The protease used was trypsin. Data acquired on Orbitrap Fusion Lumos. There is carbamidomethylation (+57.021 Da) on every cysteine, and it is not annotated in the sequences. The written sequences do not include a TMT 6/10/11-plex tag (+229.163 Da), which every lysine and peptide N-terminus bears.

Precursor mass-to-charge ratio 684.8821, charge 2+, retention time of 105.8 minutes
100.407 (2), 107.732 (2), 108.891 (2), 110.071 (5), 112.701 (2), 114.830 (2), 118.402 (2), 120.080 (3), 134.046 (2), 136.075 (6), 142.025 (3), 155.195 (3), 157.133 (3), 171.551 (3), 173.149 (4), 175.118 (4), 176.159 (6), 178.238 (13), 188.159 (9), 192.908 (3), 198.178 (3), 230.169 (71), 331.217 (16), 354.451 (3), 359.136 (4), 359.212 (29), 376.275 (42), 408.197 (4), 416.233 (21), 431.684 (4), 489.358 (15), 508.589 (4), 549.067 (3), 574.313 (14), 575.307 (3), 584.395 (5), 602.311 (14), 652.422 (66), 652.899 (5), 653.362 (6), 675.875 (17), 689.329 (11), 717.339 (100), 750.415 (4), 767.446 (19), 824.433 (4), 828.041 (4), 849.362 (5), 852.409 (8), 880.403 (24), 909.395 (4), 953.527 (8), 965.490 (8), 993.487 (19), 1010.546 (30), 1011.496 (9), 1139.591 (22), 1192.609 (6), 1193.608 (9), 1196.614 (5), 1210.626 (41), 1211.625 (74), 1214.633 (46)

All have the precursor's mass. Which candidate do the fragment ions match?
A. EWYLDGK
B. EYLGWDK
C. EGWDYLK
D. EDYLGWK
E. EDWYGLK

Candidate C.

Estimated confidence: very high, 99%
Ion assignments:
* 136.075 = Y immonium
* 230.169 = intact tag
* 331.217 = a(1)
* 359.136 = int. GWD
* 359.212 = b(1)
* 376.275 = y(1)
* 416.233 = b(2)
* 489.358 = y(2)
* 574.313 = a(3)
* 602.311 = b(3)
* 652.422 = y(3)
* 675.875 = prec-H2O(2+)
* 717.339 = b(4)
* 750.415 = y(4)-NH3
* 767.446 = y(4)
* 852.409 = a(5)
* 880.403 = b(5)
* 953.527 = y(5)
* 965.490 = a(6)
* 993.487 = b(6)
* 1010.546 = y(6)